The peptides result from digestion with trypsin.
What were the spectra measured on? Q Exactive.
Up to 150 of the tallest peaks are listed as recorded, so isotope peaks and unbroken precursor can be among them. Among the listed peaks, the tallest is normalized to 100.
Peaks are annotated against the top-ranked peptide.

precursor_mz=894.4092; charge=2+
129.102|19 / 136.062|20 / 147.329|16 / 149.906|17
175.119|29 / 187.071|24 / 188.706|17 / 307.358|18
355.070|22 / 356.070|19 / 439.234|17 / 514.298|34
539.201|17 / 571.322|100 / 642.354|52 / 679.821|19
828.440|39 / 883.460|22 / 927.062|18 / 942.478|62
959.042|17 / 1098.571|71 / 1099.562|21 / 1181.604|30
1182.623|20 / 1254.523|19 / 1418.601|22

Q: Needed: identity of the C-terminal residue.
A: Residue: arginine (R).

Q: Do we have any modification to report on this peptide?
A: Yes, namely oxidation on M6.

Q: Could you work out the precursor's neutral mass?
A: 1786.804 Da, where the mass equals 2 times (m/z − 1.00728).

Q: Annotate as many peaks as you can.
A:
175.119	y1 +R
514.298	y4 +PIE
571.322	y5 +G
642.354	y6 +A
828.440	y7 +W
942.478	y8 +N
1098.571	y10 +GV
187.071	b2 +DA
1181.604	y11-64

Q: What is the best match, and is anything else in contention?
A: {"DANNQM(+15.99)GVNWAGPIER": "firm, 99%"}

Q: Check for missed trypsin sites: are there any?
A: No missed sites.

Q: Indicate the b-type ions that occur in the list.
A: b2.

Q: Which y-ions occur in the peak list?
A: y1, y4, y5, y6, y7, y8 and y10.

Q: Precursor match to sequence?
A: Computed m/z 894.4101, giving -1.0 ppm error.